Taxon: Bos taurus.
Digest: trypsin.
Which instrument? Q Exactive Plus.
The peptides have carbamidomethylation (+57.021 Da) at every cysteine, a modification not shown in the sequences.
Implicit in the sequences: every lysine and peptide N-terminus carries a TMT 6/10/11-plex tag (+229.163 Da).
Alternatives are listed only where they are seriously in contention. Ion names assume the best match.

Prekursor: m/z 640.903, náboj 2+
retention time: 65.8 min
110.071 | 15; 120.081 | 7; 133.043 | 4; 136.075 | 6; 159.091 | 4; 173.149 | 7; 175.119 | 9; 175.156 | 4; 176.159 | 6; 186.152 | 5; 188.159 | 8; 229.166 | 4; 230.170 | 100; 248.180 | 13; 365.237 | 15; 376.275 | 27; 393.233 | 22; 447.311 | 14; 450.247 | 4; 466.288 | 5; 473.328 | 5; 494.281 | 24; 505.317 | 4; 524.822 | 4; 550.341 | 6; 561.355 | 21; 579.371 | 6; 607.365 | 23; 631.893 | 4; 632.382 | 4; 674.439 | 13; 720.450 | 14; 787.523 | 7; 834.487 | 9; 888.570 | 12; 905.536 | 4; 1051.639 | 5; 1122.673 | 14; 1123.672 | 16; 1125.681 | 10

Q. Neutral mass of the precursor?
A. That works out to 1279.791 Da: (m/z − 1.00728) × 2.

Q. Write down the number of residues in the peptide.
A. It contains 7 residues.

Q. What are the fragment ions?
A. y1 376.275; y2 447.311; y3 561.355; y4 674.439; y5 787.523; y6 888.570; b1 393.233; b2 494.281; b3 607.365; b4 720.450; b5 834.487; b6 905.536; a1 365.237; a2 466.288; a3 579.371; p-H2O++ 631.893; p-NH3++ 632.382; imm Y 136.075; whole tag 230.170

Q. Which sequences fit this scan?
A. YTLINAK (prob. 99%)

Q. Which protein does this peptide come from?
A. Complement C3 (C3, Q2UVX4), residues 533 to 539.

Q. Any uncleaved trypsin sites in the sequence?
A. No site was missed.

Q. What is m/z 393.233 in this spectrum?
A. m/z 393.233 is assigned as b1, that is, the first residue (Y), charge 1+.

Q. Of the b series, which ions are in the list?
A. b1, b2, b3, b4, b5 and b6.